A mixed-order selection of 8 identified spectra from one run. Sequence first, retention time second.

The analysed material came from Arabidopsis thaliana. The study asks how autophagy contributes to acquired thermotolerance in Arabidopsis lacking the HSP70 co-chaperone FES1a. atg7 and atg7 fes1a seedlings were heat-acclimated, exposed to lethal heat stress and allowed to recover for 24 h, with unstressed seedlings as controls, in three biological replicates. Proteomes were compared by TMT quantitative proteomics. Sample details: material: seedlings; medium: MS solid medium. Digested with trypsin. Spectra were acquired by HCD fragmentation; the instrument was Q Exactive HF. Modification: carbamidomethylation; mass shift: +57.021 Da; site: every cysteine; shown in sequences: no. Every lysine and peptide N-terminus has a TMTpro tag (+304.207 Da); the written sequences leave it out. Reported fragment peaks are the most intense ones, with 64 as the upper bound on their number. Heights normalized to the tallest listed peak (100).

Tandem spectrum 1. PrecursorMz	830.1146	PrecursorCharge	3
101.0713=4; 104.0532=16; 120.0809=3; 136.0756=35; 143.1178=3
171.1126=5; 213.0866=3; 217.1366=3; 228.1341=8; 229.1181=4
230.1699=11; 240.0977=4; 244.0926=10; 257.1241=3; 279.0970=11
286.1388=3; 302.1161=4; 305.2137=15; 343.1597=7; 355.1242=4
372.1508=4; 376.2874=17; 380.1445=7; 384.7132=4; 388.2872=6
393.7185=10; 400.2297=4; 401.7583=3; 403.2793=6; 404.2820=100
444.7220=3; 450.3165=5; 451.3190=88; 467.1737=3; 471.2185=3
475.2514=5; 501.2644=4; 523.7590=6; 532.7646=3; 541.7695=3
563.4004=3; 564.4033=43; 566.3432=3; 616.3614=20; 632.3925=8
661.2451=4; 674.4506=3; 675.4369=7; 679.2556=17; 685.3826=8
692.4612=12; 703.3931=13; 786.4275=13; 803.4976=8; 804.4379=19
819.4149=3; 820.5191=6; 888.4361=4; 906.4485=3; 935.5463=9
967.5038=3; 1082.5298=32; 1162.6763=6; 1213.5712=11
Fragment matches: y1 at 451.3190, y2 at 564.4033, y3 at 692.4612, y4 at 820.5191, y5 at 935.5463, y8 at 1162.6763, b1 at 404.2820, b3 at 616.3614, b4 at 703.3931, b5 at 804.4379, b6 at 967.5038, b7 at 1082.5298, b8 at 1213.5712, y3-H2O at 674.4506, y3-NH3 at 675.4369, y4-NH3 at 803.4976, b4-H2O at 685.3826, b5-H2O at 786.4275, a1 at 376.2874, internal-IG-CO at 143.1178, internal-IG at 171.1126, internal-PD at 213.0866, internal-IGG at 228.1341, internal-LD at 229.1181, internal-DQ at 244.0926, internal-QQ at 257.1241, internal-YD at 279.0970, internal-GLD at 286.1388, internal-GGLD at 343.1597, internal-DQQ at 372.1508, internal-TYD at 380.1445, internal-DSTY at 467.1737, internal-PDSTYD at 679.2556, immonium Q at 101.0713, immonium M at 104.0532, immonium Y at 136.0756, tag ion at 305.2137
Possible peptides:
- VPDSTYDMIGGLDQQIK (99%)
RT (min): 75.9

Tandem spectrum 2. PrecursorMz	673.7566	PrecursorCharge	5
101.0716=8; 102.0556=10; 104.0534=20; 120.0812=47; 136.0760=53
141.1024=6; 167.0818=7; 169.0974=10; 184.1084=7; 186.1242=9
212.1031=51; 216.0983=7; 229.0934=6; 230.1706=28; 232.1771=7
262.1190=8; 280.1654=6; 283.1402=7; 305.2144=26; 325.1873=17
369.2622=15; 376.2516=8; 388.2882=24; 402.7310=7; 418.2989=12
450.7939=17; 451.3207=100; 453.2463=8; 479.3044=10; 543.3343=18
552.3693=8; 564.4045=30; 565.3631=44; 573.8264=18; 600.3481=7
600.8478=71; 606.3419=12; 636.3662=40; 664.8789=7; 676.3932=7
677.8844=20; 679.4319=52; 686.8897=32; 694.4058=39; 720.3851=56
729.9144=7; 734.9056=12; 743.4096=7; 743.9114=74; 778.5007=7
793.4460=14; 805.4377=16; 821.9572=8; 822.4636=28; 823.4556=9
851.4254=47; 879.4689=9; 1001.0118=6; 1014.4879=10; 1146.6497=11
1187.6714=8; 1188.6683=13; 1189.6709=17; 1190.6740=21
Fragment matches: y1 at 451.3207, y2 at 565.3631, y3 at 694.4058, y4 at 822.4636, y7 at 1146.6497, y7²⁺ at 573.8264, b1²⁺ at 369.2622, b2²⁺ at 450.7939, b3²⁺ at 479.3044, b4²⁺ at 543.3343, b5²⁺ at 600.8478, b6²⁺ at 636.3662, b7²⁺ at 686.8897, b8²⁺ at 743.9114, b9²⁺ at 793.4460, b10²⁺ at 821.9572, b11²⁺ at 879.4689, b14²⁺ at 1001.0118, y3-H2O at 676.3932, y4-NH3 at 805.4377, y4-H2O²⁺ at 402.7310, b7-H2O²⁺ at 677.8844, b8-H2O²⁺ at 734.9056, internal-AP-CO at 141.1024, internal-AP at 169.0974, internal-PN-CO at 184.1084, internal-PN at 212.1031, internal-TN at 216.0983, internal-GGF at 262.1190, internal-APN at 283.1402, internal-PNI at 325.1873, internal-PNIQ at 453.2463, immonium Q at 101.0716, immonium E at 102.0556, immonium F at 120.0812, immonium Y at 136.0760, tag ion at 305.2144
Possible peptides:
- KYGQDATNVGDEGGFAPNIQENK (99%)
Probably co-isolated: ATENMYGGNVDLK, charge 3, m/z 674.03; its peaks: y2 at 564.4045, b3 at 606.3419, y3 at 679.4319, b4 at 720.3851, y4 at 778.5007, b5 at 851.4254, b6 at 1014.4879
RT (min): 55.2

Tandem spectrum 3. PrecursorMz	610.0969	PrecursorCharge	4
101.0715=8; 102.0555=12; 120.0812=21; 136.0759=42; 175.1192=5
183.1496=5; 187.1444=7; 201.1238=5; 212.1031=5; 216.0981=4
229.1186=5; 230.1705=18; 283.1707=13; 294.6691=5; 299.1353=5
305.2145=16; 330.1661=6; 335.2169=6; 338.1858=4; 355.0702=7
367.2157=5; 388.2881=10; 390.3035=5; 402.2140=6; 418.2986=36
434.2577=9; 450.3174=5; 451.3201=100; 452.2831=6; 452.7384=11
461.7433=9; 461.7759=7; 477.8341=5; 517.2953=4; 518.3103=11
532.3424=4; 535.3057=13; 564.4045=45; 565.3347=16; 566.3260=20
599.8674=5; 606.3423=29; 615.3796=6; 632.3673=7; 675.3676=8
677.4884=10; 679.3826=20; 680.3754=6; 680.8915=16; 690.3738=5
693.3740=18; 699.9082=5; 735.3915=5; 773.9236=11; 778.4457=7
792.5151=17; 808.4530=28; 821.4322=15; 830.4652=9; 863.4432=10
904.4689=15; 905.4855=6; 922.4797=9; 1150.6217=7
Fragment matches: y1 at 451.3201, y2 at 564.4045, y6²⁺ at 518.3103, y8²⁺ at 632.3673, y9²⁺ at 680.8915, y11²⁺ at 773.9236, y12²⁺ at 830.4652, b1 at 418.2986, b2 at 565.3347, b3 at 679.3826, b4 at 778.4457, b3-CH4SO at 615.3796, a1 at 390.3035, immonium E at 102.0555, tag ion at 305.2145
Possible peptides:
- IM(+15.99)NVLGEPIDERGEIK (99%)
RT (min): 66.0

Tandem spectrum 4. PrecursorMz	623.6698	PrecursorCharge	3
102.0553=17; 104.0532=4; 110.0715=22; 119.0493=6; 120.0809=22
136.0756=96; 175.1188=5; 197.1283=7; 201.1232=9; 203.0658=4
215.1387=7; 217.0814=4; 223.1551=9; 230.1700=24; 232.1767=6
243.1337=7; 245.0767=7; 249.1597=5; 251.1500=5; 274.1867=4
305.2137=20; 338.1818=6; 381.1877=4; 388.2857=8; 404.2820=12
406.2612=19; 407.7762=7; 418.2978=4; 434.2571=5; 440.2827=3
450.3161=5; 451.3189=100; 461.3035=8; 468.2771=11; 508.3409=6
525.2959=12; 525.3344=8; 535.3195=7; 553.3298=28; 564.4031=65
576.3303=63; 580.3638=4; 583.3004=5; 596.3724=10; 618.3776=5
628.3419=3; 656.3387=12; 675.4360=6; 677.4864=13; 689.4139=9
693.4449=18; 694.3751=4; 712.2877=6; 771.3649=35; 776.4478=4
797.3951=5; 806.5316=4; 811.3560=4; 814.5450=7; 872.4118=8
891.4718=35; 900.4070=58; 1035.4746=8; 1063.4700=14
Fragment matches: y1 at 451.3189, y2 at 564.4031, y3 at 693.4449, y4 at 806.5316, b1 at 468.2771, b2 at 525.2959, b3 at 656.3387, b4 at 771.3649, b5 at 900.4070, b6 at 1063.4700, y3-H2O at 675.4360, a1 at 440.2827, a3 at 628.3419, a5 at 872.4118, a6 at 1035.4746, internal-LE-CO at 215.1387, internal-DE-CO at 217.0814, internal-LE at 243.1337, internal-DE at 245.0767, immonium E at 102.0553, immonium M at 104.0532, immonium Y at 136.0756, tag ion at 305.2137
Possible peptides:
- YGMDEYLEIK (99%)
RT (min): 75.0

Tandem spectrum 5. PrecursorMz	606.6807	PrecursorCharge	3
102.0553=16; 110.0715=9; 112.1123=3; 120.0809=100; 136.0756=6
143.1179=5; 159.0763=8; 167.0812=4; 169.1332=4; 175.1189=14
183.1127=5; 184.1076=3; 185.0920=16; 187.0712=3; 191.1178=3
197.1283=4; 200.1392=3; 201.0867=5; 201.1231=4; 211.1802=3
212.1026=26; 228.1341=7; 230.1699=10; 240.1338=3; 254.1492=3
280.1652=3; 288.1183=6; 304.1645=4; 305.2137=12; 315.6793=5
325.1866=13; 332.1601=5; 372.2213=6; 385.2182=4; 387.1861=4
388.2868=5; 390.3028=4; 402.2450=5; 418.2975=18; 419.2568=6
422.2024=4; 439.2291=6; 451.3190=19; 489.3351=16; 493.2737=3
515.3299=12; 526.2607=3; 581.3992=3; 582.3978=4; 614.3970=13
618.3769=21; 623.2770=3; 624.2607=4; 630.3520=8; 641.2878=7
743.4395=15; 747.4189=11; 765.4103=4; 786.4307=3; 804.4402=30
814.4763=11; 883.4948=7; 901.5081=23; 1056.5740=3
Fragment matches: y1 at 175.1189, y3 at 402.2450, y4 at 515.3299, y5 at 614.3970, y6 at 743.4395, y6²⁺ at 372.2213, y7 at 814.4763, y8 at 901.5081, b1 at 418.2975, b2 at 489.3351, b3 at 618.3769, b4 at 747.4189, b5 at 804.4402, y3-NH3 at 385.2182, y8-H2O at 883.4948, b5-H2O at 786.4307, a1 at 390.3028, internal-SAE at 288.1183, internal-EGIS at 387.1861, immonium E at 102.0553, tag ion at 305.2137
Possible peptides:
- LAEEGISAEVINLR (99%)
RT (min): 75.1

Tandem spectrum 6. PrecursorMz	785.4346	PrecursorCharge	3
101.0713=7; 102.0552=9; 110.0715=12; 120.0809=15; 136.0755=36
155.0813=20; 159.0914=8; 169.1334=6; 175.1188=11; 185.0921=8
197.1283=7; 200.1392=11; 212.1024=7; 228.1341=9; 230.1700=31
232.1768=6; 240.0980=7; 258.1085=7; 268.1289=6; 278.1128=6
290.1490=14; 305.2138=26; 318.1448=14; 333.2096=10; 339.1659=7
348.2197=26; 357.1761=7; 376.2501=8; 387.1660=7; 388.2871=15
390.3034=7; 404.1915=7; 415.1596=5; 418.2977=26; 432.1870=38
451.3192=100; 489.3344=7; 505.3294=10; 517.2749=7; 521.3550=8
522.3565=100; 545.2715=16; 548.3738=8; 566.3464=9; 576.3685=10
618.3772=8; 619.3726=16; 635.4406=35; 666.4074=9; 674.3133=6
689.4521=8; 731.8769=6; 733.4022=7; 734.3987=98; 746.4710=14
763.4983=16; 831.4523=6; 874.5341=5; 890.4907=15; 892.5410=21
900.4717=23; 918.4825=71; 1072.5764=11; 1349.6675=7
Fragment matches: y1 at 451.3192, y2 at 522.3565, y3 at 635.4406, y4 at 763.4983, y5 at 892.5410, b1 at 418.2977, b2 at 505.3294, b3 at 619.3726, b4 at 734.3987, b5 at 831.4523, b6 at 918.4825, b10 at 1349.6675, y4-NH3 at 746.4710, y5-H2O at 874.5341, b6-H2O at 900.4717, a1 at 390.3034, a6 at 890.4907, internal-PG at 155.0813, internal-PS at 185.0921, internal-NI-CO at 200.1392, internal-NI at 228.1341, internal-EQ-H2O at 240.0980, internal-EQ at 258.1085, internal-YN at 278.1128, internal-PGY at 318.1448, internal-PSPG at 339.1659, internal-NIE at 357.1761, internal-PGYN at 432.1870, internal-PGYNI at 545.2715, internal-PGYNIE at 674.3133, immonium Q at 101.0713, immonium E at 102.0552, immonium Y at 136.0755, tag ion at 305.2138
Possible peptides:
- LSNDPSPGYNIEQLAK (99%)
RT (min): 71.7

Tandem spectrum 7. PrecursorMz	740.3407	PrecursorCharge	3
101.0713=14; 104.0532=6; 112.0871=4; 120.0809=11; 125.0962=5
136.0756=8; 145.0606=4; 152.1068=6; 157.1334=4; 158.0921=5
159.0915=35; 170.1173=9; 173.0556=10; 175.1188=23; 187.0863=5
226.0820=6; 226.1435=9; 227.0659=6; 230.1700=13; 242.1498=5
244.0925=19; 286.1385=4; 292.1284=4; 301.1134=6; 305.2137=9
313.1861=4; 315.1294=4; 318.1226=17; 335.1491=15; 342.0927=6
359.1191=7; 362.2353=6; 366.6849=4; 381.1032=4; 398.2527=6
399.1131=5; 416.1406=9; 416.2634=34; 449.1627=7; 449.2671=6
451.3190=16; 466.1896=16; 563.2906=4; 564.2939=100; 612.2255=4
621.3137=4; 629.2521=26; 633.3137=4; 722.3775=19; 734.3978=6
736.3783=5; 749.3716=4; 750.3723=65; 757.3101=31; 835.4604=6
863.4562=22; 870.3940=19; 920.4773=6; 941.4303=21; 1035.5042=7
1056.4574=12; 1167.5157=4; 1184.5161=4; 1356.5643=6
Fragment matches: y1 at 175.1188, y2 at 335.1491, y3 at 466.1896, y4 at 629.2521, y4²⁺ at 315.1294, y5 at 757.3101, y6 at 870.3940, y7 at 941.4303, y8 at 1056.4574, y9 at 1184.5161, y11 at 1356.5643, b1 at 362.2353, b2 at 449.2671, b3 at 564.2939, b4 at 750.3723, b5 at 863.4562, b6 at 920.4773, b7 at 1035.5042, y1-NH3 at 158.0921, y2-NH3 at 318.1226, y3-NH3 at 449.1627, y4-NH3 at 612.2255, a4 at 722.3775, a5 at 835.4604, internal-GD-CO at 145.0606, internal-GD at 173.0556, internal-IQ at 242.1498, internal-DQ at 244.0925, internal-LGD at 286.1385, internal-QY at 292.1284, internal-GDQ at 301.1134, internal-AIQ at 313.1861, internal-DQD at 359.1191, internal-GDQD at 416.1406, immonium Q at 101.0713, immonium M at 104.0532, immonium R-NH3 at 112.0871, immonium Y at 136.0756, immonium W at 159.0915, tag ion at 305.2137
Possible peptides:
- GSDWLGDQDAIQYMCR (99%)
RT (min): 74.6

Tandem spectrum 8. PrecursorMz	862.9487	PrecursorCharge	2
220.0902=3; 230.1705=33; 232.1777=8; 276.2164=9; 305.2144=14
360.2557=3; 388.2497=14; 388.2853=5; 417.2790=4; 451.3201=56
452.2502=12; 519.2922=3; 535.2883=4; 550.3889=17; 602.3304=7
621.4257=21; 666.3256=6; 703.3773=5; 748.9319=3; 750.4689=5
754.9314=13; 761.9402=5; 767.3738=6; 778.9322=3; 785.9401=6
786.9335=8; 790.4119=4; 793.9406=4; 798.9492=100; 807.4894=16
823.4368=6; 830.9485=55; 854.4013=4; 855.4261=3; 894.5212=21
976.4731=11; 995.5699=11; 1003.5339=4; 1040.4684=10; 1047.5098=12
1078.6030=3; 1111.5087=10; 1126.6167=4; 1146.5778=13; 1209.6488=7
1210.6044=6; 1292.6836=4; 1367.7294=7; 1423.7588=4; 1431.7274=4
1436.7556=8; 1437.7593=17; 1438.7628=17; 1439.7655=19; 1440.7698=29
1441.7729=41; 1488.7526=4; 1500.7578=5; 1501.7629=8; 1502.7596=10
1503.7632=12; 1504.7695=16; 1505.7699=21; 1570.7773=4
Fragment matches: y1 at 451.3201, y2 at 550.3889, y3 at 621.4257, y4 at 750.4689, y5 at 807.4894, y6 at 894.5212, y7 at 995.5699, y8 at 1126.6167, b1 at 452.2502, y9-CH4SO at 1209.6488, b2-CH4SO at 535.2883, b3-CH4SO at 666.3256, b4-CH4SO at 767.3738, b7-CH4SO at 1040.4684, b8-CH4SO at 1111.5087, p-CH4SO²⁺ at 830.9485, tag ion at 305.2144
Possible peptides:
- M(+15.99)M(+15.99)MTSGEAVK (85%)
- M(+15.99)MM(+15.99)TSGEAVK (10%)
The fragments leave the site open.
RT (min): 33.2